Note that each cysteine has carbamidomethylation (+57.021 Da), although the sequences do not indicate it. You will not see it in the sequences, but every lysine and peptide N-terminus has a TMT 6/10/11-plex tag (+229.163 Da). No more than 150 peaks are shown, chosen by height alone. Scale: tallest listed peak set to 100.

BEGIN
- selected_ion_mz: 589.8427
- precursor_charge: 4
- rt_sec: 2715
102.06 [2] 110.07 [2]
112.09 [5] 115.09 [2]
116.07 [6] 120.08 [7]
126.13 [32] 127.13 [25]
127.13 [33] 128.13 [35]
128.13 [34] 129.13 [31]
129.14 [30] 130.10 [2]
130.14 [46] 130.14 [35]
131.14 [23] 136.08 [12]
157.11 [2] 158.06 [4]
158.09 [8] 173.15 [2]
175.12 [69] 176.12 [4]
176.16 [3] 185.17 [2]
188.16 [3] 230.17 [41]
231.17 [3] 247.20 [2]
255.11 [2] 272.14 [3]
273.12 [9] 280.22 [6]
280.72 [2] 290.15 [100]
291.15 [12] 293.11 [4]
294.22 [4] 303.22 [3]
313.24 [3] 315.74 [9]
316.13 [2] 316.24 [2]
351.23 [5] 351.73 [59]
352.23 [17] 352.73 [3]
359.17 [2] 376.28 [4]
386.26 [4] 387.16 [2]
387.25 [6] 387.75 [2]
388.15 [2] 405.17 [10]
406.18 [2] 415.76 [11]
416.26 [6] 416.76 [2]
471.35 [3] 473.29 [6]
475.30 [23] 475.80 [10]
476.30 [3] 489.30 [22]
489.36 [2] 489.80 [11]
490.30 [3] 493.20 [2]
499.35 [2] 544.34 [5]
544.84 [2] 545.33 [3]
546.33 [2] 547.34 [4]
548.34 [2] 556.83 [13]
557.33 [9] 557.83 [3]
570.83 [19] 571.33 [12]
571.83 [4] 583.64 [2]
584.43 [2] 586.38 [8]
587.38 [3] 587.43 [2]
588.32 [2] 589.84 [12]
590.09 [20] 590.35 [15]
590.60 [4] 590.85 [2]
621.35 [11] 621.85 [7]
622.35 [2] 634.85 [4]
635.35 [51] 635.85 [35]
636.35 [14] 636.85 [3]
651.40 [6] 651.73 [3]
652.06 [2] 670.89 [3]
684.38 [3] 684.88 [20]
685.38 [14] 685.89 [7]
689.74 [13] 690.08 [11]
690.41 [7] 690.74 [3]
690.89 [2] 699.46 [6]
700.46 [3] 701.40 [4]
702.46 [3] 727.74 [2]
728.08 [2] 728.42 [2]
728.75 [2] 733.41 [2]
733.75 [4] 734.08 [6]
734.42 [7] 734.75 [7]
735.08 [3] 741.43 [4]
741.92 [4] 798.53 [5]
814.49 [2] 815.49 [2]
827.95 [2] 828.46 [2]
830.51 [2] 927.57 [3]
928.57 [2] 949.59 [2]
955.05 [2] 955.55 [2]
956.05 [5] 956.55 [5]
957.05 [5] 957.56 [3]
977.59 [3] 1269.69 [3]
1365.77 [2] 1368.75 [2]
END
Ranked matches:
1) KDAGFYEVILKDDR, probability 99%
Modifications: only the fixed ones
Elemental formula: C99[13C]12H177N22[15N]3O30
Precursor mass error: +0.4 ppm
Backbone bonds with an ion: 12 of 13
Protein match: Myomesin-1 (Myom1, Q62234)
Location: 1403-1416
Protein's organism: Mus musculus
Observed mass: 2355.342 Da
Peak annotations: y1 = 175.12, y2 = 290.15, y3 = 405.17, y7++ = 544.34, y12++ = 827.95, b1 = 587.43, b1++ = 294.22, b2 = 702.46, b2++ = 351.73, b3++ = 387.25, b4 = 830.51, b4++ = 415.76, b5 = 977.59, b5++ = 489.30, b6++ = 570.83, b7 = 1269.69, b7++ = 635.35, b8 = 1368.75, b8++ = 684.88, b9++ = 741.43, b11+++ = 651.40, b12+++ = 689.74, b13+++ = 728.08, y1-H2O = 157.11, y1-NH3 = 158.09, y2-H2O = 272.14, y2-NH3 = 273.12, y3-H2O = 387.16, y3-NH3 = 388.15, a5 = 949.59, prec++++ = 589.84, internal-YE = 293.11, internal-LK = 471.35, internal-KD = 473.29, internal-ILK = 584.43, internal-LKD = 586.38, internal-KDD = 588.32, internal-ILKD = 699.46, internal-LKDD = 701.40, imm. E = 102.06, imm. R-NH3 = 112.09, imm. F = 120.08, imm. Y = 136.08, whole tag = 230.17, tag reporter = 126.13, tag reporter = 127.13, tag reporter = 127.13, tag reporter = 128.13, tag reporter = 128.13, tag reporter = 129.13, tag reporter = 129.14, tag reporter = 130.14, tag reporter = 130.14, tag reporter = 131.14, y1 iso1 = 176.12, whole tag iso1 = 231.17, y2 iso1 = 291.15, b2++ iso1 = 352.23, b2++ iso2 = 352.73, b3++ iso1 = 387.75, y3 iso1 = 406.18, b4++ iso1 = 416.26, b4++ iso2 = 416.76, b5++ iso1 = 489.80, b5++ iso2 = 490.30, y7++ iso1 = 544.84, b6++ iso1 = 571.33, b6++ iso2 = 571.83, internal-LKD iso1 = 587.38, prec++++ iso1 = 590.09, prec++++ iso2 = 590.35, prec++++ iso3 = 590.60, b7++ iso1 = 635.85, b7++ iso2 = 636.35, b7++ iso3 = 636.85, b11+++ iso1 = 651.73, b11+++ iso2 = 652.06, b8++ iso1 = 685.38, b8++ iso2 = 685.89, b12+++ iso1 = 690.08, b12+++ iso2 = 690.41, b12+++ iso3 = 690.74, internal-ILKD iso1 = 700.46, b13+++ iso1 = 728.42, b9++ iso1 = 741.92, y12++ iso1 = 828.46

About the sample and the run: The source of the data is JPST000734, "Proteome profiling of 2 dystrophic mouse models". The sample was sourced from Mus musculus. Recorded for this sample: strain: C57BL/6 background; material: tibialis anterior muscle; health: mixed: healthy and Duchenne muscular dystrophy models; time: 80 weeks of age; multiplexed genotypes: wild type, mdx, mdx52 (3 mice each); fraction: IEF fraction 54. Cleavage enzyme: trypsin. Instrument = Q Exactive; fragmentation = HCD.